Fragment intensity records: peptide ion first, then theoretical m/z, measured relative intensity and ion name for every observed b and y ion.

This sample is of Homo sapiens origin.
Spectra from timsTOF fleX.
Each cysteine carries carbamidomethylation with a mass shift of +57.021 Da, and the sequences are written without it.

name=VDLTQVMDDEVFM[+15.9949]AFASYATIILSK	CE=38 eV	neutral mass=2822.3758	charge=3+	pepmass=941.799
    m/z (Th)    rel. int.          ion
--------------------------------------
     328.187          423           b3
     429.234          441           b4
     460.313          123           y4
     498.292          364         y9++
     557.293          564           b5
     573.397          123           y5
     607.345          212        y11++
     642.864          523        y12++
     656.361          582           b6
     674.445          364           y6
     716.381          423        y13++
     745.482          764           y7
     787.402          370           b7
     789.915          176        y14++
     902.429          394           b8
     903.971          564        y16++
     908.545          999           y8
     995.577          899           y9
    1017.456          206           b9
    1018.998          347        y18++
    1066.614          300          y10
    1084.518          400        y19++
    1134.052          135        y20++
    1146.498          323          b10
    1213.683          212          y11
    1245.567          370          b11
    1284.720           76          y12
    1392.635           59          b12
    1431.755          188          y13
    1610.708          212          b14

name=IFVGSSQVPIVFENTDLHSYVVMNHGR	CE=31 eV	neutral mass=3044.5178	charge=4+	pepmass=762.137
    m/z (Th)    rel. int.          ion
--------------------------------------
     261.160          496           b2
     360.228          244           b3
     417.250          435           b4
     483.242          343           y4
     504.282          420           b5
     600.291          435        y10++
     614.283           76           y5
     656.833          267        y11++
     713.351          343           y6
     714.346          534        y12++
     719.372          297           b7
     764.870           69        y13++
     812.420          313           y7
     818.441          663           b8
     821.891          480        y14++
     886.413          557        y15++
     915.493          175           b9
     959.947          999        y16++
     975.483          534           y8
    1009.481          374        y17++
    1028.578          259          b10
    1062.515          259           y9
    1066.023          473        y18++
    1114.549          602        y19++
    1117.560          359        b20++
    1127.646           76          b11
    1164.084          336        y20++
    1199.574          397          y10
    1312.658          259          y11
    1517.800          221          b14

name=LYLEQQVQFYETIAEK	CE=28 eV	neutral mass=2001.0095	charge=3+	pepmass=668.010
    m/z (Th)    rel. int.          ion
--------------------------------------
     347.193          307           y3
     390.239          256           b3
     427.219          504         y7++
     460.277          470           y4
     500.753          717         y8++
     519.281          563           b4
     561.324          359           y5
     614.316          999        y10++
     647.340          324           b5
     690.367          709           y6
     742.375          811        y12++
     775.398          504           b6
     806.896          444        y13++
     853.430          376           y7
     863.438          777        y14++
     874.467          529           b7
    1000.499          273           y8
    1002.525          359           b8
    1128.557          401           y9

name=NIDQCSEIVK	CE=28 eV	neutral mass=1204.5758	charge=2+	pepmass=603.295
    m/z (Th)    rel. int.          ion
--------------------------------------
     471.220          175           b4
     488.308          384           y4
     575.340          349           y5
     631.250           70           b5
     718.282          314           b6
     735.371          594           y6
     847.325          335           b7
     863.429          251           y7
     960.409          328           b8
     978.456          999           y8
    1059.478          314           b9

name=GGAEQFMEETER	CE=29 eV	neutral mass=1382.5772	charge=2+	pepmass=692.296
    m/z (Th)    rel. int.          ion
--------------------------------------
     304.162          755           y2
     405.209          712           y3
     443.188          468           b5
     534.252          468           y4
     590.257          563           b6
     663.294          255           y5
     721.297          468           b7
     794.335          829           y6
     850.340          223           b8
     941.403          701           y7
    1069.462          999           y8
    1209.473          414          b11

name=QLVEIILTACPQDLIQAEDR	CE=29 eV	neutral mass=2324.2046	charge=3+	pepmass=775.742
    m/z (Th)    rel. int.          ion
--------------------------------------
     419.188          616           y3
     470.261          232           b4
     490.226          534           y4
     583.345          511           b5
     592.799          999        y10++
     618.284          244           y5
     672.814          941        y11++
     696.429          139           b6
     731.368          604           y6
     758.857          778        y13++
     809.513          604           b7
     815.399          105        y14++
     844.452          708           y7
     871.941          813        y15++
     910.561          372           b8
     959.479          232           y8
     981.598          476           b9
    1087.538          372           y9
    1141.629          302          b10
    1184.591          232          y10

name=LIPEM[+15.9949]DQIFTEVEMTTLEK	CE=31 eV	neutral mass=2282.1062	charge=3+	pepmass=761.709
    m/z (Th)    rel. int.          ion
--------------------------------------
     540.268          691         y9++
     590.792          999        y10++
     591.335          560           y5
     664.326          966        y11++
     722.375          384           y6
     843.392          516           b7
     851.418          505           y7
     950.486          110           y8
     956.476          867           b8
    1028.976          944        y17++
    1079.529          505           y9
    1103.544          110           b9
    1180.577          384          y10

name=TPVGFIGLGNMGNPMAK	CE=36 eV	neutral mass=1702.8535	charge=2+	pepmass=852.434
    m/z (Th)    rel. int.          ion
--------------------------------------
     298.176          677           b3
     355.198          677           b4
     446.243          466           y4
     502.266          577           b5
     615.350          621           b6
     617.308          278           y6
     672.372          588           b7
     748.348          999           y7
     785.456          511           b8
     842.477          599           b9
     862.391          400           y8
     919.412          322           y9
     956.520          111          b10
    1032.496          355          y10
    1087.560          710          b11
    1089.518          466          y11
    1202.602          111          y12
    1258.625          100          b13
    1406.692          599          y14